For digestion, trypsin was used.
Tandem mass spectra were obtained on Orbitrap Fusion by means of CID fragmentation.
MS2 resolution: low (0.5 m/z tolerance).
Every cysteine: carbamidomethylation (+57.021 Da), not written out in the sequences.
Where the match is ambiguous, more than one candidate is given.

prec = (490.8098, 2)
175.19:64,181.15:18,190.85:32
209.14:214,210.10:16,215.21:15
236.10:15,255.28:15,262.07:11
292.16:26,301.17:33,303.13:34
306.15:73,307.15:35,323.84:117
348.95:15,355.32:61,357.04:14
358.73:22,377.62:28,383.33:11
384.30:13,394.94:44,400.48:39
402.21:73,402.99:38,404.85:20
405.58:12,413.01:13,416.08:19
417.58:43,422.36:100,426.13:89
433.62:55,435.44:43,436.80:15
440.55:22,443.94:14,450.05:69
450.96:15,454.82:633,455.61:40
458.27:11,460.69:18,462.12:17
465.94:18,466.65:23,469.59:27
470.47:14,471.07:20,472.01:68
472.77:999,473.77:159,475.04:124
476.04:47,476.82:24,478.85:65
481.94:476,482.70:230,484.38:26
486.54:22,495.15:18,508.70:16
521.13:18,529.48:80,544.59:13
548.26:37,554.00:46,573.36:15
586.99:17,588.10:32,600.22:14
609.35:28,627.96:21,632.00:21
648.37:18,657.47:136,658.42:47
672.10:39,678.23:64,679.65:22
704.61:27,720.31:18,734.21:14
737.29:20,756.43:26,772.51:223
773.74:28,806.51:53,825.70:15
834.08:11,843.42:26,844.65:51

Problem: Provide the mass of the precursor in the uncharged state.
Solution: 979.605 Da = 2 × (m/z − 1.00728).

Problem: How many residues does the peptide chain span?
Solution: A total of 8 residues.

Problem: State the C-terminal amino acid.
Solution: R, arginine.

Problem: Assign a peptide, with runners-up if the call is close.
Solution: HADKLIKR, 99%

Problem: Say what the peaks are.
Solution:
175.19,y1
209.14,b2
303.13,y2
306.15,b3-H2O
422.36,y7(2+)
481.94,prec-H2O(2+)
529.48,y4
548.26,b5-NH3
657.47,y5
658.42,y5+i
772.51,y6
806.51,b7

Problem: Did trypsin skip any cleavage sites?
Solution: Number missed: 2, directly after K4 and K7.